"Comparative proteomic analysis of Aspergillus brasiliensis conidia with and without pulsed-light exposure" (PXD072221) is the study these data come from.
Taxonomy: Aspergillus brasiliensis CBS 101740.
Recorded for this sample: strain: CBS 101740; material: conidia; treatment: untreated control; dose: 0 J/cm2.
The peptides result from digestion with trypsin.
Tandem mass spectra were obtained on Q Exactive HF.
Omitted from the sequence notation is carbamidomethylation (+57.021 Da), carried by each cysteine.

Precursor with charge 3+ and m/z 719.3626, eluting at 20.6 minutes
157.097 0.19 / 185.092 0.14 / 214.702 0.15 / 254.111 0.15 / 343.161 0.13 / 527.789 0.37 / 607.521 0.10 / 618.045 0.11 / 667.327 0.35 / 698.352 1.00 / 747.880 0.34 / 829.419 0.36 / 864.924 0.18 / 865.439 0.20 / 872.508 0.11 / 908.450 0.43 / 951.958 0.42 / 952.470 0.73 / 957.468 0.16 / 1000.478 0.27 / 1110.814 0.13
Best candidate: GVPSSAYVPEDERPKPANSR - 90%
Modified residues: none; Formula: C92H146N28O32; Monoisotopic mass: 2155.0658 Da; Mass error: +0.1 ppm; Matched intensity: 69%; Backbone bonds with an ion: 8 of 19; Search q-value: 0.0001; Protein match: RNB domain-containing protein (ASPBRDRAFT_53918, A0A1L9UQA1); Protein positions: 1189-1208; Species: Aspergillus brasiliensis; Residues the ladder does not order: G1-V2, P9-D11, E12-R20
Marked peaks: 157.097 b(2), 185.092 internal-PS, 343.161 internal-PSSA, 527.789 y(9)(2+), 667.327 y(18)(3+), 698.352 y(12)(2+), 747.880 y(13)(2+), 829.419 y(14)(2+), 864.924 y(15)(2+), 908.450 y(16)(2+), 951.958 y(17)(2+), 1000.478 y(18)(2+)